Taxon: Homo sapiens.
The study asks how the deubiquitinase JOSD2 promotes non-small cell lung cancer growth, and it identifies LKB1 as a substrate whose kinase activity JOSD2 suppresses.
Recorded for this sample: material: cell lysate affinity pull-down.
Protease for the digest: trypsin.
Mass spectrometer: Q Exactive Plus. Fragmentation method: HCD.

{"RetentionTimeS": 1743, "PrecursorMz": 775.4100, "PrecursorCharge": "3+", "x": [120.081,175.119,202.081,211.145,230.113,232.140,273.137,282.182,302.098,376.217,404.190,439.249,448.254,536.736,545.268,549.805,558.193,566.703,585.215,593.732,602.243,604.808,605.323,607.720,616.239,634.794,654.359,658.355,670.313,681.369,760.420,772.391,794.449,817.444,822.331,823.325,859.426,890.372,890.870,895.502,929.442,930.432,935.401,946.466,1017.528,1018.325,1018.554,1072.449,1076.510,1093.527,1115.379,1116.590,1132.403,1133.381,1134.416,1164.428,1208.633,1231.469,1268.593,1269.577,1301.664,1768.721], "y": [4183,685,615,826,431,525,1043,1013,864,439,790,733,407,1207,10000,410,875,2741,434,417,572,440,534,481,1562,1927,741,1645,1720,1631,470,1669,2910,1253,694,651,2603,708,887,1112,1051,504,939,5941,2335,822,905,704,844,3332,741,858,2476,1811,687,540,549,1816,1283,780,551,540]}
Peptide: RPTSAPAITQGQVAEGGVLDASAK
P(correct): 0.90
Runners-up: none close
PTMs: none | Elemental formula: C98H166N30O35 | Theoretical neutral mass: 2323.2132 Da | Backbone bonds with an ion: 9 of 23 | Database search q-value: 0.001 | Protein: Protein 4.1 (EPB41, P11171) | Species: Homo sapiens | Termini: one end was not made by the enzyme | Order not shown by the fragments: R1-A7, G11-Q12, A14-E15, G17-D20, A21-K24
Identified fragments:
  376.217 y4+
  760.420 y8+
  817.444 y9+
  1017.528 y11+
  1116.590 y12+
  1301.664 y14+
  681.369 b7+
  794.449 b8+
  895.502 b9+
  448.254 b9++
  1208.633 b12+
  654.359 b13++
  439.249 b9-H2O++
  230.113 int(ASA)
  282.182 int(PAI)